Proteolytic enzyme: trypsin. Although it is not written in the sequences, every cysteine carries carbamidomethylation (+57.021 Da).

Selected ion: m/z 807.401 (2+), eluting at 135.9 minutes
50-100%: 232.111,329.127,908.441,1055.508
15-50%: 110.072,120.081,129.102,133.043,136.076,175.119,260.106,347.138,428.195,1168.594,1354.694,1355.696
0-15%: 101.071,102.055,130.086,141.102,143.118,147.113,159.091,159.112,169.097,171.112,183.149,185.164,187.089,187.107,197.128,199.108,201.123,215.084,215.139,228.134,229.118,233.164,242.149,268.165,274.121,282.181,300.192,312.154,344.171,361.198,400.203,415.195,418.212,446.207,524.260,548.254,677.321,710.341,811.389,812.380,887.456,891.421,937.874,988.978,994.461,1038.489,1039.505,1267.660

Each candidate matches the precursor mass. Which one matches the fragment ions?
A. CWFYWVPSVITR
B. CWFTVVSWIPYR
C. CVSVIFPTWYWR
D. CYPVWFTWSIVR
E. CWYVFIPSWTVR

C: CVSVIFPTWYWR. Series b and y, matched ions: 2 for A, 2 for B, 13 for C, 1 for D and 2 for E.

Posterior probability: 99%
Fragment annotation: a2 at 232.111; y6 at 908.441; y7 at 1055.508; b3-H2O at 329.127; b2 at 260.106; y8 at 1168.594; y10+i at 1355.696; y10 at 1354.694; b4-H2O at 428.195; b3 at 347.138; imm F at 120.081; a1 at 133.043; imm Y at 136.076; y1 at 175.119; y9 at 1267.660; internal VS-H2O at 169.097; internal VS at 187.107; imm W at 159.091; b4 at 446.207; y7-NH3 at 1038.489; y6-NH3 at 891.421; y3 at 524.260; internal SVI at 300.192; y4 at 710.341; y5 at 811.389; internal PTWY at 548.254; y2 at 361.198; internal SVI-H2O at 282.181; internal VS-CO at 159.112; y2-NH3 at 344.171; a4 at 418.212; internal PT at 199.108; internal PT-CO at 171.112